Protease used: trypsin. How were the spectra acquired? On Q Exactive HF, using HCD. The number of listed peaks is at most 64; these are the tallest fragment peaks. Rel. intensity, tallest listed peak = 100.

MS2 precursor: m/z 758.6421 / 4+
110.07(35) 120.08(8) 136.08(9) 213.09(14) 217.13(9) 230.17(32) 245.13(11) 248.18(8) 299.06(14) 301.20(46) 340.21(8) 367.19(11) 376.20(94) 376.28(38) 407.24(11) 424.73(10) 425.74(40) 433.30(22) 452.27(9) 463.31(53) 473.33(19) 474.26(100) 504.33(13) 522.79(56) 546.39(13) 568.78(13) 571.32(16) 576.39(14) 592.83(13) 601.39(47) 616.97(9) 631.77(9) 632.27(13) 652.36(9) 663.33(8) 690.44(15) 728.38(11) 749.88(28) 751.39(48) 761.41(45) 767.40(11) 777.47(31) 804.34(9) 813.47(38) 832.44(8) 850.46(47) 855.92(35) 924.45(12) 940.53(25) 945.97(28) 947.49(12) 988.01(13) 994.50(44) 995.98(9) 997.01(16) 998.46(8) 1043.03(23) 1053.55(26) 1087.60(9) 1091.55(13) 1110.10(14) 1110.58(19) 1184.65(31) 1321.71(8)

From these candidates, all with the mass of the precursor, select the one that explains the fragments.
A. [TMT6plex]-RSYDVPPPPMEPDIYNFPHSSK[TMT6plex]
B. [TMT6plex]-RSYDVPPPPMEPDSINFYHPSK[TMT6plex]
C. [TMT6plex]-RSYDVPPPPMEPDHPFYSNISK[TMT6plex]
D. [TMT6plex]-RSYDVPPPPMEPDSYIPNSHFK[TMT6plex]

C fits best. The matched b and y ions number 18 for A, 18 for B, 26 for C and 17 for D.

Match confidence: confident
Assigned peaks:
mz,ion
110.07,immonium H
120.08,immonium F
136.08,immonium Y
213.09,PD internal
217.13,PF-CO internal
230.17,cleaved tag
245.13,PF internal
376.20,b4^2+
376.28,y1
425.74,b5^2+
463.31,y2
474.26,b6^2+
522.79,b7^2+
571.32,b8^2+
576.39,y3
592.83,y8^2+
652.36,y9-H2O^2+
663.33,y15^3+
690.44,y4
749.88,b11^2+
751.39,b4
767.40,y11^2+
777.47,y5
850.46,b5
855.92,b13^2+
924.45,b14^2+
940.53,y6
945.97,y14^2+
994.50,y15^2+
1043.03,y16^2+
1087.60,y7
1091.55,y17^2+
1184.65,y8
1321.71,y9